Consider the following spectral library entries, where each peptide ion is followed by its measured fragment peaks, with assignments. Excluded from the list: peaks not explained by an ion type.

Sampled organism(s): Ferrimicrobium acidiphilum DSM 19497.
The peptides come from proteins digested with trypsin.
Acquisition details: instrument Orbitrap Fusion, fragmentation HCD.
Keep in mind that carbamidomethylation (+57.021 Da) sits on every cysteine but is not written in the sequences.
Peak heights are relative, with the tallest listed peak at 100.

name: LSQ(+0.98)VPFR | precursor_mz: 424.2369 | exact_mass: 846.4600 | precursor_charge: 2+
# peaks
- 120.080 = 20.1 (imm. F)
- 173.128 = 23.9 (a2)
- 175.119 = 11.7 (y1)
- 183.112 = 12.2 (b2-18)
- 201.123 = 22.5 (b2)
- 217.082 = 7.2 (int(SQ(+0.98)))
- 217.133 = 4.9 (int(PF-28))
- 245.128 = 3.4 (int(PF))
- 312.155 = 17.4 (b3-18)
- 316.152 = 2.8 (int(SQ(+0.98)V))
- 330.166 = 8.4 (b3)
- 401.229 = 3.5 (y3-18)
- 402.214 = 12.9 (y3-17)
- 419.240 = 66.3 (y3)
- 518.309 = 40.8 (y4)
- 647.351 = 75.1 (y5)
- 716.370 = 8.6 (y6-18)
- 734.384 = 100.0 (y6)
Probability correct: 0.99